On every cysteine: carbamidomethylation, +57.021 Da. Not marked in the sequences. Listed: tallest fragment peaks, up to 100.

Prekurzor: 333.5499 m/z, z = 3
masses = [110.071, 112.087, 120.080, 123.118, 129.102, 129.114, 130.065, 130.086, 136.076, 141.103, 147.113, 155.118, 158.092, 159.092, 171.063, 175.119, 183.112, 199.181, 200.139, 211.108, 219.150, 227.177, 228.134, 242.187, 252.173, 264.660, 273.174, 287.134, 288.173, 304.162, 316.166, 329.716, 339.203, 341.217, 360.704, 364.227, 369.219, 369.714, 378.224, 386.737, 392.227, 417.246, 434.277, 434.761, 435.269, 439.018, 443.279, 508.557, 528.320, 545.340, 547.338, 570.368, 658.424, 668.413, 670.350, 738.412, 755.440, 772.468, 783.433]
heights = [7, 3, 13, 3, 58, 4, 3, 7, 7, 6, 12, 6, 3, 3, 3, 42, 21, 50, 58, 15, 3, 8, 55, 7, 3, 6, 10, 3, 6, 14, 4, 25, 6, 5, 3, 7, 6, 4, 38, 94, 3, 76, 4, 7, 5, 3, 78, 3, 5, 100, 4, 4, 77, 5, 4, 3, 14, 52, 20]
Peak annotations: {"545.340": "y4+", "386.737": "y6++", "443.279": "y7++", "658.424": "y5+", "417.246": "y3+", "200.139": "internal-IN-CO", "228.134": "internal-IN", "772.468": "y6+", "199.181": "a2+", "175.119": "y1+", "378.224": "y6-NH3++", "329.716": "y5++", "755.440": "y6-NH3+", "304.162": "y2+", "273.174": "y4++", "227.177": "b2+", "242.187": "internal-LK", "434.761": "y7-NH3++", "264.660": "y4-NH3++", "341.217": "b3+", "129.114": "imm(R)", "434.277": "y7-H2O++", "158.092": "y1-NH3+", "112.087": "imm(R-NH3)", "287.134": "y2-NH3+"}
Call: IINLKLER (secure)
Modified residues: none | Mass error: -0.5 ppm | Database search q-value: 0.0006 | Residues whose order the peaks leave open: none

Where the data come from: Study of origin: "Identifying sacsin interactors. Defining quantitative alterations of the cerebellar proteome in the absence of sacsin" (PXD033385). The study's record names Homo sapiens and Mus musculus. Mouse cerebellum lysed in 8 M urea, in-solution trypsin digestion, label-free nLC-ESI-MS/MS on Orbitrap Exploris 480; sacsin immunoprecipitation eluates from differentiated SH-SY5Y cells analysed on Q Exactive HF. Experimental condition: strain: C57BL/6; material: cerebellum; genotype: Sacs knockout; extract: whole tissue lysate (8 M urea); method: Orbitrap Exploris 480. The digest was prepared with trypsin. These are HCD spectra.